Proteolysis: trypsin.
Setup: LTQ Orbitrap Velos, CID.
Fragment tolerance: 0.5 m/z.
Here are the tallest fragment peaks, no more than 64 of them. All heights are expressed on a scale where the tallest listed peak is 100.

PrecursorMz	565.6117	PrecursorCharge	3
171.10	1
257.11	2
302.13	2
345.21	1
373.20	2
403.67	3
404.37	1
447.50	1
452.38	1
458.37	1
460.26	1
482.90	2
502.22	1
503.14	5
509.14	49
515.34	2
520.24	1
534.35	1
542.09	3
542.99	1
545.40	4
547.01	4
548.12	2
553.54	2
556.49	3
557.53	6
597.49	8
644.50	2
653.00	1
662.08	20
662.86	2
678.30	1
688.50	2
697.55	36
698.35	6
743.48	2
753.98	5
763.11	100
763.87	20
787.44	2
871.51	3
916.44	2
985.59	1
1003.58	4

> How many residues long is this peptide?
It has 16 residues.

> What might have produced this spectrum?
AVMAETQASSLKDMGR
Match confidence: confident

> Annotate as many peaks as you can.
y7++ at 403.67, y10++ +QAS at 547.01, y11++ +T at 597.49, y12++ +E at 662.08, y13++ +A at 697.55, y14++ +M at 763.11, y14+++ at 509.14, y15+++ +V at 542.09, b3 +AVM at 302.13, b11++ at 545.40, y13-H2O++ at 688.50, y14-H2O++ at 753.98, b9-H2O at 871.51

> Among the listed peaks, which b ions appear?
b3 and b11.

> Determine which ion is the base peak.
m/z 763.11: y14++, the last 14 residues (MAETQASSLKDMGR), charge 2+.

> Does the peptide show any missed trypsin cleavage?
1, on the C-terminal side of K12.